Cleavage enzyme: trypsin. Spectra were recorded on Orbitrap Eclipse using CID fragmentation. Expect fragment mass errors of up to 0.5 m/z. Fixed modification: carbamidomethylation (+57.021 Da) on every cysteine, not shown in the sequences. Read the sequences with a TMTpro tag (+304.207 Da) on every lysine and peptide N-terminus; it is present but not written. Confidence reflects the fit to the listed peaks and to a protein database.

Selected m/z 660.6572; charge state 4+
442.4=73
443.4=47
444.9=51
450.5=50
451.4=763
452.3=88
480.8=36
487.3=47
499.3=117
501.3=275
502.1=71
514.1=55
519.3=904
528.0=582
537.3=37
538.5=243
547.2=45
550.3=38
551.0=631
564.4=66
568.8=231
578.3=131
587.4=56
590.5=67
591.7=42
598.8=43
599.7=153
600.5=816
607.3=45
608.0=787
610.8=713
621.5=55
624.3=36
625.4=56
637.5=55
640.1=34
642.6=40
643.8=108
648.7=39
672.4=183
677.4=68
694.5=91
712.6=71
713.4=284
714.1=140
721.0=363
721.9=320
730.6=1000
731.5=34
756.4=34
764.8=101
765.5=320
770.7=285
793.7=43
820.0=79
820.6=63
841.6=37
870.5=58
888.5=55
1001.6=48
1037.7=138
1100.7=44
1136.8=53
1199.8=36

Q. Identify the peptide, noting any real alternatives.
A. TLASPNIVVILCGNKK (0.99)

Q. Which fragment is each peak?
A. 451.4 is y1+ +K | 499.3 is y3++ +NK | 528.0 is y4++ +G | 608.0 is y5++ +C | 721.0 is y7++ +IL | 770.7 is y8++ +V | 820.0 is y9++ +V | 519.3 is b2+ +TL | 590.5 is b3+ +A | 677.4 is b4+ +S | 888.5 is b6+ +PN | 1001.6 is b7+ +I | 1100.7 is b8+ +V | 551.0 is b8++ | 1199.8 is b9+ +V | 600.5 is b9++ | 713.4 is b11++ +IL | 1037.7 is y4-NH3+ | 756.4 is b5-H2O+ | 501.3 is b2-H2O+ or b7++ | 452.3 is y1+ isotope

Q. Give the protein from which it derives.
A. Ras-related protein Rab-4B (RAB4B, P61018), residues 108 to 123.